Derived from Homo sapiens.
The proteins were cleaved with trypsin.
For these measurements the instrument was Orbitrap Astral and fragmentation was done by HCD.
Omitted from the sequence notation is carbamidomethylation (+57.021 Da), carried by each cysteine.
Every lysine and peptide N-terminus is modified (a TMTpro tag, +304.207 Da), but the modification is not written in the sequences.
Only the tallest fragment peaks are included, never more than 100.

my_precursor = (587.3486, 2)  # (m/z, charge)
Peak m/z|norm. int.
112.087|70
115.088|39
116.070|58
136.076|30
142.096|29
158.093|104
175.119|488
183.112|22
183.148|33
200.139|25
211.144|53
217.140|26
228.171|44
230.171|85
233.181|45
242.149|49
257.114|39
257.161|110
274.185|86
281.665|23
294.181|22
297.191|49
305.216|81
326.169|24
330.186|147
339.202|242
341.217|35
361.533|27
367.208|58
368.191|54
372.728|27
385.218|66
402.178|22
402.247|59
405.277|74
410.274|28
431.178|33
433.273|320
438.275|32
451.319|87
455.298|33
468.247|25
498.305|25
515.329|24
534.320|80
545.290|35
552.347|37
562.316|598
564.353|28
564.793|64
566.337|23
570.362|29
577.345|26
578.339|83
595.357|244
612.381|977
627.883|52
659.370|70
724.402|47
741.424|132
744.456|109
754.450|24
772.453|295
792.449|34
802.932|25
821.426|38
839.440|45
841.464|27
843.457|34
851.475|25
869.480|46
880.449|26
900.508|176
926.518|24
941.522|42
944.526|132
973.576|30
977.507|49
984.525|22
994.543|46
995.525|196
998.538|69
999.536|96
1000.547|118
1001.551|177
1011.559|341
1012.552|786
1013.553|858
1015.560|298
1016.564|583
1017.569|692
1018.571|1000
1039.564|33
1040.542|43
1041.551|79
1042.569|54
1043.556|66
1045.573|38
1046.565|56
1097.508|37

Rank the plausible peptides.
QEPLQVR
Estimated probability: 0.99

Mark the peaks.
175.119: y1, 274.185: y2, 402.247: y3, 515.329: y4, 612.381: y5, 741.424: y6, 433.273: b1, 562.316: b2, 659.370: b3, 772.453: b4, 900.508: b5, 158.093: y1-NH3, 257.161: y2-NH3, 385.218: y3-NH3, 498.305: y4-NH3, 595.357: y5-NH3, 724.402: y6-NH3, 545.290: b2-NH3, 405.277: a1, 534.320: a2, 744.456: a4, 578.339: p-H2O++, 339.202: int. PLQ, 341.217: int. LQV, 468.247: int. EPLQ, 112.087: immonium R-NH3, 305.216: tag ion